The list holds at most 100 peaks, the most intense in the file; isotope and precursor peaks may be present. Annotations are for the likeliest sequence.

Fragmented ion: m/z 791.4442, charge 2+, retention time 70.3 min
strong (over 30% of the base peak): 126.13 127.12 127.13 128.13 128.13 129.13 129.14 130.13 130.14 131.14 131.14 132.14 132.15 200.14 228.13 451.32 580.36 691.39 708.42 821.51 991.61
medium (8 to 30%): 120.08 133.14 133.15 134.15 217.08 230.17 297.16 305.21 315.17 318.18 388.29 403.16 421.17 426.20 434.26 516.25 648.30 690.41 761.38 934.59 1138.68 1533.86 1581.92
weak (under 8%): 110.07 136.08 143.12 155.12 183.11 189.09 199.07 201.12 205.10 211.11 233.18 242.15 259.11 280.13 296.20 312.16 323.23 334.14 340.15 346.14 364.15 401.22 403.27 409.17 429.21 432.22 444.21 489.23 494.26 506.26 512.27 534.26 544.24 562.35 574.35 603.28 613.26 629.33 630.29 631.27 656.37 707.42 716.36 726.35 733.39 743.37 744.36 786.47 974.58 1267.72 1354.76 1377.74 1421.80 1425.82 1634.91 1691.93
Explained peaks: 120.08 immonium F, 126.13 reporter, 127.12 reporter, 127.13 reporter, 128.13 reporter, 128.13 reporter, 129.13 reporter, 129.14 reporter, 130.13 reporter, 130.14 reporter, 131.14 reporter, 131.14 reporter, 132.14 reporter, 132.15 reporter, 133.14 reporter, 133.15 reporter, 134.15 reporter, 183.11 internal LS-18, 189.09 internal SE-28, 199.07 internal SE-18, 200.14 a_2, 201.12 internal LS, 205.10 internal FG, 211.11 b_2-17, 217.08 internal SE, 228.13 b_2, 242.15 internal IQ, 297.16 b_3-18, 305.21 whole tag, 315.17 b_3, 318.18 internal FGL, 334.14 internal EFG, 346.14 internal SEF-18, 364.15 internal SEF, 421.17 internal SEFG, 426.20 b_4-18, 444.21 b_4, 451.32 y_1, 562.35 y_2-18, 580.36 y_2, 630.29 b_6-18, 631.27 b_6-17, 648.30 b_6, 690.41 y_3-18, 691.39 y_3-17, 708.42 y_3, 733.39 a_7, 743.37 b_7-18, 744.36 b_7-17, 761.38 b_7, 821.51 y_4, 934.59 y_5, 974.58 y_6-17, 991.61 y_6, 1138.68 y_7, 1267.72 y_8, 1354.76 y_9
Proposed peptide: NLSEFGLIQEK[TMTpro]
Match confidence: 99%
Could also be: none close
Chemical formula: C65[13C]7H117N15[15N]2O22; Mass error: +0.2 ppm; Cleavages seen: 9 of 10; Protein: Complex I assembly factor ACAD9, mitochondrial (Acad9, B1WC61); Position in protein: 339-349; Order not shown by the fragments: N1-L2

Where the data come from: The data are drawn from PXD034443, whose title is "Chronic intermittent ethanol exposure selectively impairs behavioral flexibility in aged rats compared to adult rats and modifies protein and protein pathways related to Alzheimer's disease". Species: Rattus norvegicus. The sample: material: hippocampus; time: young adult (8 weeks old at start); tmt mix: ethanol gavage and water gavage rats; fraction: 20. The digestion used trypsin. Acquired on Q Exactive HF.